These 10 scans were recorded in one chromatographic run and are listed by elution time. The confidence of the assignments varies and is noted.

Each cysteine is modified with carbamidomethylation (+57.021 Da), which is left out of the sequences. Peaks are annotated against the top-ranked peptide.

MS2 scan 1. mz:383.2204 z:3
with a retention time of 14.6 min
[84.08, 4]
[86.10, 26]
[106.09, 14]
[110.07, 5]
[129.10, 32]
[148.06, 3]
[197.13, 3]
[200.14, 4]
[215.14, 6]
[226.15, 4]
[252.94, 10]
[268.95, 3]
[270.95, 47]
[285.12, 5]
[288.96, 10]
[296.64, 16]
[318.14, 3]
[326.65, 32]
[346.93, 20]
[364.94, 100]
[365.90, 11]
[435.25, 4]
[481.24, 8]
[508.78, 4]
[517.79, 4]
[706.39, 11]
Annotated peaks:
148.06	y1 +E
285.12	y2 +H
481.24	y4 +PV
706.39	y6 +PK
517.79	y9++ +EAK
508.78	y9-H2O++
215.14	a2
84.08	K-NH3 immonium
86.10	L/I immonium
110.07	H immonium
Candidate: LEAKPKPVHE, 99%
Molecular formula: C52H86N14O15
Explained intensity: 20%
Bonds covered: 5 of 9
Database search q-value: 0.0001

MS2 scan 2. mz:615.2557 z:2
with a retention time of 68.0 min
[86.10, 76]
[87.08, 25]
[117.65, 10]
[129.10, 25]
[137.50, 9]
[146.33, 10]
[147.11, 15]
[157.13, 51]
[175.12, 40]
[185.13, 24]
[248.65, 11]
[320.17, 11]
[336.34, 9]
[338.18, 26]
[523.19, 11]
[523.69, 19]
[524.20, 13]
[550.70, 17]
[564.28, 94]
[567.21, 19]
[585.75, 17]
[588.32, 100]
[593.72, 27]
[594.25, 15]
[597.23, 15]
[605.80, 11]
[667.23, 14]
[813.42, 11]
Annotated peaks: -
Candidate: no reliable match

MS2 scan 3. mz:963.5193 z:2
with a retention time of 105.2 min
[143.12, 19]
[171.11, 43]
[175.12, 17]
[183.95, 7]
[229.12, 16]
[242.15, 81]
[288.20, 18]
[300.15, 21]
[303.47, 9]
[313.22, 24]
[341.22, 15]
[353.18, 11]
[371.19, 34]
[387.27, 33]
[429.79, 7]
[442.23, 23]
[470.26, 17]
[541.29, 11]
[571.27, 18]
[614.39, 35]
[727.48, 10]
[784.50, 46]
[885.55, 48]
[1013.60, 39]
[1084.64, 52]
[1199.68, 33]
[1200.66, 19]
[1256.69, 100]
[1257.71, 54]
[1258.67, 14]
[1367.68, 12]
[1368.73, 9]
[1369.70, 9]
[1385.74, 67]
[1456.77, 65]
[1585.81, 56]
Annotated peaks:
175.12	y1 +R
288.20	y2 +L
387.27	y3 +V
614.39	y5 +NI
727.48	y6 +I
784.50	y7 +G
885.55	y8 +T
1013.60	y9 +Q
1084.64	y10 +A
1199.68	y11 +D
1256.69	y12 +G
1385.74	y13 +E
1456.77	y14 +A
1585.81	y15 +E
171.11	b2 +VA
242.15	b3 +A
341.22	b4 +V
470.26	b5 +E
541.29	b6 +A
143.12	a2
313.22	a4
229.12	internal VE
300.15	internal AVE
371.19	internal AAVE
Candidate: VAAVEAEGDAQTGINIVLR, 99%
Molecular formula: C82H140N24O29
Explained intensity: 82%
Bonds covered: 16 of 18
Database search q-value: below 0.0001

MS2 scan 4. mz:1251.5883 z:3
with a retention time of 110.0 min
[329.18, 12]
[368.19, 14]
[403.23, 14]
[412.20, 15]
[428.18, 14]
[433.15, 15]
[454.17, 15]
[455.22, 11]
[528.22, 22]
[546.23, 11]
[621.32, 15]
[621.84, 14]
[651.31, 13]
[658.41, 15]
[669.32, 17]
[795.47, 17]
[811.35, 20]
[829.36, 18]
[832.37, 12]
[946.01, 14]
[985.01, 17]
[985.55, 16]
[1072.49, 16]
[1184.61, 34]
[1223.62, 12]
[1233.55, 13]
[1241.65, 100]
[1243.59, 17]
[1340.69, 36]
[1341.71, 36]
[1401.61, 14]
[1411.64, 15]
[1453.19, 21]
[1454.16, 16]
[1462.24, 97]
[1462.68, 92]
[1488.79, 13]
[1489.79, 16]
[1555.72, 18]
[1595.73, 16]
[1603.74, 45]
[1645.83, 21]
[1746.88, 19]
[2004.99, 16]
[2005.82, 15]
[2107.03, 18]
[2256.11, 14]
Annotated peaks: -
Candidate: no reliable match

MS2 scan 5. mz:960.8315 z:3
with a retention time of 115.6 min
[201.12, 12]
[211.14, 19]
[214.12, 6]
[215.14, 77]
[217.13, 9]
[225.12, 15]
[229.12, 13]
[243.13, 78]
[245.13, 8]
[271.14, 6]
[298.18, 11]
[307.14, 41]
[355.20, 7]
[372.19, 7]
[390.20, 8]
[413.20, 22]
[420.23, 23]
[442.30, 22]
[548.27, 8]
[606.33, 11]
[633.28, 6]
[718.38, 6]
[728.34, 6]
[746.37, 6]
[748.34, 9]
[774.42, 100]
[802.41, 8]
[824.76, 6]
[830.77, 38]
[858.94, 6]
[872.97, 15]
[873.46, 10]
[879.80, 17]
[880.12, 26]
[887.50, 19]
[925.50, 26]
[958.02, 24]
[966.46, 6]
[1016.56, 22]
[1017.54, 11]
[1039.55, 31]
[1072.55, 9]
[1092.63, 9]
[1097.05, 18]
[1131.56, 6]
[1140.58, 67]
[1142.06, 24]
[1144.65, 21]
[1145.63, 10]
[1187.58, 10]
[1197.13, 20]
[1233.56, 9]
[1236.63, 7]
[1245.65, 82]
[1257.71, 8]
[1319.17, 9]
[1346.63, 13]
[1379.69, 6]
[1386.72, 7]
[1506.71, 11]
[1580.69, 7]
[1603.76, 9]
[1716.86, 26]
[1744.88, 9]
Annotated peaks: -
Candidate: unassigned

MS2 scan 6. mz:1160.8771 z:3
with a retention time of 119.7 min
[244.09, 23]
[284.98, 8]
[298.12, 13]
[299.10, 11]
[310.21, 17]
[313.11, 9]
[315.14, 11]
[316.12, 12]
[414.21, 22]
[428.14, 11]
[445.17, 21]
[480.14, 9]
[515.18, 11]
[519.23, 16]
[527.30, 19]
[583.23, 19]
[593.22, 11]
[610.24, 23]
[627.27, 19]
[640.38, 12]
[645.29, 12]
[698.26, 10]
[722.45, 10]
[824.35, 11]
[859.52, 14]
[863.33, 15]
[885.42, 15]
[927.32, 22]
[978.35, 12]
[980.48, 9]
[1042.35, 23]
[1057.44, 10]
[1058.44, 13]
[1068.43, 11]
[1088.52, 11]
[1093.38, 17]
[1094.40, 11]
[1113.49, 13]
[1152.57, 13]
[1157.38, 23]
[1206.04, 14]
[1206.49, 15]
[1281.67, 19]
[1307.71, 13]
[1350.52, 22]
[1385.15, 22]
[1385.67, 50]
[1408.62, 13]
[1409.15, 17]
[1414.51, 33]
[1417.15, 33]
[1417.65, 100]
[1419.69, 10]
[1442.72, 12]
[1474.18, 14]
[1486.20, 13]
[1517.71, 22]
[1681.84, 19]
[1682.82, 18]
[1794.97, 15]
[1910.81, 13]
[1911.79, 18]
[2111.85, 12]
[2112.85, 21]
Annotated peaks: -
Candidate: no peptide assigned

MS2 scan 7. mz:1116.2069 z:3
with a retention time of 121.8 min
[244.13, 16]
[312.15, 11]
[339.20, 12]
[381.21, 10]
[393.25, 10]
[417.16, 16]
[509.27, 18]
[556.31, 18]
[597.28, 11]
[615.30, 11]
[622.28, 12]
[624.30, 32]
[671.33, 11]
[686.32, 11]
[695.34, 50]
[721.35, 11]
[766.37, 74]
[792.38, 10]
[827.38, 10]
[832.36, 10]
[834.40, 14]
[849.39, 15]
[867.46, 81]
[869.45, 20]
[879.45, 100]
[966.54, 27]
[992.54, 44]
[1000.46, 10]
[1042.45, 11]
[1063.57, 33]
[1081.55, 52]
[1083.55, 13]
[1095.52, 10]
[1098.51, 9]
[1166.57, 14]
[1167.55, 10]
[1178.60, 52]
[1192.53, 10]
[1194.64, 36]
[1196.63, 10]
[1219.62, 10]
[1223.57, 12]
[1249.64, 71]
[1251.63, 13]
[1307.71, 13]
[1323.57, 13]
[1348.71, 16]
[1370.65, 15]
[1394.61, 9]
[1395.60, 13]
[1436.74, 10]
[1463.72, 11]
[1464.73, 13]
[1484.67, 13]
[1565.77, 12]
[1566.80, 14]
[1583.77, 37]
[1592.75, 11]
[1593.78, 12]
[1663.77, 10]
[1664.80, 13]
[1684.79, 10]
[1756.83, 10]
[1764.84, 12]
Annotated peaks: -
Candidate: unidentified

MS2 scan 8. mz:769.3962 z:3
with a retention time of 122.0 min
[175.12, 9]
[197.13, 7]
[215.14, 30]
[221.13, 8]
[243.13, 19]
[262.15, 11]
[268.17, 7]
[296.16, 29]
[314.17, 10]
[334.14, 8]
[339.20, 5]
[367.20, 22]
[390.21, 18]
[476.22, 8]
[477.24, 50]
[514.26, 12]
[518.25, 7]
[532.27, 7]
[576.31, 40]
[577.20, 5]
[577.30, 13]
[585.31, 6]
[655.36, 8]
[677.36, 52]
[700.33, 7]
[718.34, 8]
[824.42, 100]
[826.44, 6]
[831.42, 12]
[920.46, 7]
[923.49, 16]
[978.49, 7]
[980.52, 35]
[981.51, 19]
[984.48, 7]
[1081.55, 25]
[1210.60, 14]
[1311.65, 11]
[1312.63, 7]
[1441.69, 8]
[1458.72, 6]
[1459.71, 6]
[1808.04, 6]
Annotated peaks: -
Candidate: no confident match

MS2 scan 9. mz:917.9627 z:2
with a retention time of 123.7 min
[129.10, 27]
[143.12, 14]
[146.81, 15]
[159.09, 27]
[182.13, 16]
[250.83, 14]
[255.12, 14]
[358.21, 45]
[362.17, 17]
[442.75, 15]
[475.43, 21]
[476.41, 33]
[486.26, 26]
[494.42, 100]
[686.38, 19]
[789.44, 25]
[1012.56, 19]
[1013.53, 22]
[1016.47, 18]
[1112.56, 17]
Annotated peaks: -
Candidate: not identified

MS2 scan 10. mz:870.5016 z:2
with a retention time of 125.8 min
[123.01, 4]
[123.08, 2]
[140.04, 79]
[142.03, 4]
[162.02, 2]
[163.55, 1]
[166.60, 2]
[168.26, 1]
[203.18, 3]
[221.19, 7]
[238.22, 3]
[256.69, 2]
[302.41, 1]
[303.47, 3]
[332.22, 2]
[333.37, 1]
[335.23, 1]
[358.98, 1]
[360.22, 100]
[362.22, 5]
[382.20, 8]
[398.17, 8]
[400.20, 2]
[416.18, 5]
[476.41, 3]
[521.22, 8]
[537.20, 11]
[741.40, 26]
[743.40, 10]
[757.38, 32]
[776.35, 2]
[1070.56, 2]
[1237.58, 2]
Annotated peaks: -
Candidate: unassigned

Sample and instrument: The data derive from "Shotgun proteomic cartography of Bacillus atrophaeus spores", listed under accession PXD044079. The biological material was derived from Bacillus atrophaeus ATCC 9372. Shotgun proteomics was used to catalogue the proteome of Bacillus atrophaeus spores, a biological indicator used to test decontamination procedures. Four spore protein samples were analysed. Conditions of this sample: strain: ATCC 9372; material: spores; extract: SDS-PAGE single band, trypsin digest. Proteolysis: trypsin. Measured on Q Exactive HF.